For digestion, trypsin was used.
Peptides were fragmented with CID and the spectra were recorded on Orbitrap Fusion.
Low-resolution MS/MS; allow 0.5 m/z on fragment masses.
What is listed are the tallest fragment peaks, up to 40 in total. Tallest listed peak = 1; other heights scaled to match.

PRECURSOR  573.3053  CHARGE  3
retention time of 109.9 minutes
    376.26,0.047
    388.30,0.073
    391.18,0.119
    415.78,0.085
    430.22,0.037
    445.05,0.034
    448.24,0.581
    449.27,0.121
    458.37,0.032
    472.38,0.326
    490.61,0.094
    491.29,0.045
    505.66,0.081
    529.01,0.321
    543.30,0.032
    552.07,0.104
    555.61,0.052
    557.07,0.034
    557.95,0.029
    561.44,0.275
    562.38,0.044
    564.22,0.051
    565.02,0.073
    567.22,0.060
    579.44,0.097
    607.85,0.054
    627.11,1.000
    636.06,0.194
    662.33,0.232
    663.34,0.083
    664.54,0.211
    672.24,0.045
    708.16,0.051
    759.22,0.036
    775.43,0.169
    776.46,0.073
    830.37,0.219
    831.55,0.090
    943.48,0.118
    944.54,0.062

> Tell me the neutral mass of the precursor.
1716.894 Da, where the mass equals 3 times (m/z − 1.00728).

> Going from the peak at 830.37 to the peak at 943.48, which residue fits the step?
They sit 113.11 apart, and that matches leucine or isoleucine (L/I) (residue mass 113.08).

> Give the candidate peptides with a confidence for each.
* [+229.1629]-EMPDGAIITLGSER [99%]

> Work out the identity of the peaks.
627.11 b10-H2O++; 448.24 y4+; 472.38 b7++; 529.01 b8++; 561.44 y5+; 662.33 y6+; 830.37 b6+; 664.54 b11++; 636.06 b10++; 775.43 y7+; 449.27 y4+ iso1; 391.18 y3+; 943.48 b7+; 579.44 b9++; 831.55 b6+ iso1; 415.78 b6++; 663.34 y6+ iso1; 388.30 y7++; 776.46 y7+ iso1; 944.54 b7+ iso1; 562.38 y5+ iso1; 430.22 y4-H2O+; 759.22 b5+; 543.30 y5-H2O+